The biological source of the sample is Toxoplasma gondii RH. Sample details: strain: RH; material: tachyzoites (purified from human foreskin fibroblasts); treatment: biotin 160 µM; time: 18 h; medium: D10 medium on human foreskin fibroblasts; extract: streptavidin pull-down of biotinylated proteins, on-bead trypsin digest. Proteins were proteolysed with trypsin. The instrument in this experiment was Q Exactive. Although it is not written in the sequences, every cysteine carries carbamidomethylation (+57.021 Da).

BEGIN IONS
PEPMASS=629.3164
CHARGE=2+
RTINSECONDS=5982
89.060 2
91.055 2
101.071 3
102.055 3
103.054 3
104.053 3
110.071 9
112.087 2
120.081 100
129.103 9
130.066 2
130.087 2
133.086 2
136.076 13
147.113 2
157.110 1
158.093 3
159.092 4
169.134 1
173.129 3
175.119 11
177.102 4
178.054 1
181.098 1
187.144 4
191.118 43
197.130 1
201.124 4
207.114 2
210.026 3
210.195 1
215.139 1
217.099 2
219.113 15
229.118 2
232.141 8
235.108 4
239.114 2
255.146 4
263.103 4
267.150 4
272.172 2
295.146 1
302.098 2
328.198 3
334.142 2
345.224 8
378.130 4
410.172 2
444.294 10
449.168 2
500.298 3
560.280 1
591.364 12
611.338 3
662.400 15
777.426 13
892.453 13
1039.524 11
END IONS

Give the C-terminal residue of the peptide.
The residue is arginine (R).

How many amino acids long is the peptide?
11 residues.

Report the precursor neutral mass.
1256.618 Da, the result of (m/z minus 1.00728) times 2.

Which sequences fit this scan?
1. AFFDDAFVLGR (0.99)

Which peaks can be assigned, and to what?
175.119 y1+, 232.141 y2+, 345.224 y3+, 444.294 y4+, 591.364 y5+, 662.400 y6+, 777.426 y7+, 892.453 y8+, 1039.524 y9+, 219.113 b2+, 157.110 y1-H2O+, 158.093 y1-NH3+, 328.198 y3-NH3+, 191.118 a2+, 235.108 internal FD-CO, 263.103 internal FD, 267.150 internal FF-CO, 295.146 internal FF, 302.098 internal DDA, 334.142 internal DAF, 378.130 internal FDD, 410.172 internal FFD, 449.168 internal FDDA, 112.087 immonium R-NH3, 120.081 immonium F

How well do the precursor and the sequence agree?
Error -0.6 ppm vs. calculated m/z 629.3168.